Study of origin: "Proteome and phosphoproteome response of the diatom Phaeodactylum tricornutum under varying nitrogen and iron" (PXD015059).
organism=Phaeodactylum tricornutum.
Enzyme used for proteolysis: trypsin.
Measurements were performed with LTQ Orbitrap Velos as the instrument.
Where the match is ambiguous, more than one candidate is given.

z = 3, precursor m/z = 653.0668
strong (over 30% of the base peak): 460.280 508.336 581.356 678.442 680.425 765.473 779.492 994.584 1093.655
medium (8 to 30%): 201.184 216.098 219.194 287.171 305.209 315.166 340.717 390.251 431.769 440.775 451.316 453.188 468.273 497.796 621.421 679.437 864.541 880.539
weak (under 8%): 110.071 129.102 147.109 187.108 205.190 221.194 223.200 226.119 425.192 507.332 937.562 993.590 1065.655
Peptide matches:
- (itraq8)-YIVVTGGVVSGLGK(itraq8) (99%)
Mods: an iTRAQ 8-plex tag on the N-terminus and an iTRAQ 8-plex tag on K14 | Chemical formula: C76[13C]14H153N21[15N]2O24 | Monoisotopic mass: 1956.1869 Da | Intensity explained: 74% | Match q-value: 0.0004 | Observed mass: 1956.179 Da
Ions assigned: 508.34 y2; 994.58 b7; 765.47 y5; 1093.66 b8; 680.43 b3; 678.44 y4; 779.49 b4; 581.36 b2; 451.32 y1; 864.54 y6; 468.27 b1; 621.42 y3; 880.54 b5; 305.21 tag ion; 216.10 int. TGG; 315.17 int. VTGG; 937.56 b6; 1065.66 a8; 187.11 int. VS